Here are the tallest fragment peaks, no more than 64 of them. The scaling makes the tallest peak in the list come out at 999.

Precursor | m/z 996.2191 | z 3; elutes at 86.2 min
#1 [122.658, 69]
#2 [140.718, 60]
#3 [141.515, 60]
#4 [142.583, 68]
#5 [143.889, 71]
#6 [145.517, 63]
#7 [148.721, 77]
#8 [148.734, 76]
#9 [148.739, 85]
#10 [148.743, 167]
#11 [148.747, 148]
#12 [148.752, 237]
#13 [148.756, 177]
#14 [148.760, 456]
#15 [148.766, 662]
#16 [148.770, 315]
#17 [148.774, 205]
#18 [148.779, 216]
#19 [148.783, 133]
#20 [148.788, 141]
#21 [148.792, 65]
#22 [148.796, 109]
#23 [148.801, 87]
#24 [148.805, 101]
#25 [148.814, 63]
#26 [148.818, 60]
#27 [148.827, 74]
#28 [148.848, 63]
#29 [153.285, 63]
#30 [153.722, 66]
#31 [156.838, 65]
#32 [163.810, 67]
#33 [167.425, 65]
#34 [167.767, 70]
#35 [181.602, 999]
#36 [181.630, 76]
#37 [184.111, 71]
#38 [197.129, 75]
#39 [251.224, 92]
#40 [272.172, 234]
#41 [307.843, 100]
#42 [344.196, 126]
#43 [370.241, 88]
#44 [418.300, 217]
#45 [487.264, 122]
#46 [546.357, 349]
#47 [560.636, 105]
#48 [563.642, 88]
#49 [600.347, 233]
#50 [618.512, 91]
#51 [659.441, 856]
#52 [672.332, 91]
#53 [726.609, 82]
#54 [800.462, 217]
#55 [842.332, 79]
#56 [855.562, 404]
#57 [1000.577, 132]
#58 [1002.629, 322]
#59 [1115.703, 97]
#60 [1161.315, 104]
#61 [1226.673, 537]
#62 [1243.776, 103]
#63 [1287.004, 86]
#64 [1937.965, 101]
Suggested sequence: [+304.2071]-LQLPVFLQQM[+15.9949]QNPESLSILTNPR (confidence 99%)
Protein match: Ubiquilin-4 (Ubqln4, Q99NB8)
Stretches of unproven order: P4-V5, L7-Q8, Q9-N12, P13-E14, S15-L16, S17-I18, T20-N21, P22-R23
Peak annotations:
272.172,y2
487.264,y4
600.347,y5
800.462,y7
1000.577,y9
1226.673,y11
418.300,b1
546.357,b2
659.441,b3
855.562,b5
1002.629,b6
1243.776,b8
344.196,int(PVF)

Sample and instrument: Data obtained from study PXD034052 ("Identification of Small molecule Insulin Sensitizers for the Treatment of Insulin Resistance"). Source species: Mus musculus. Digestion: trypsin. Measured on Orbitrap Eclipse (HCD).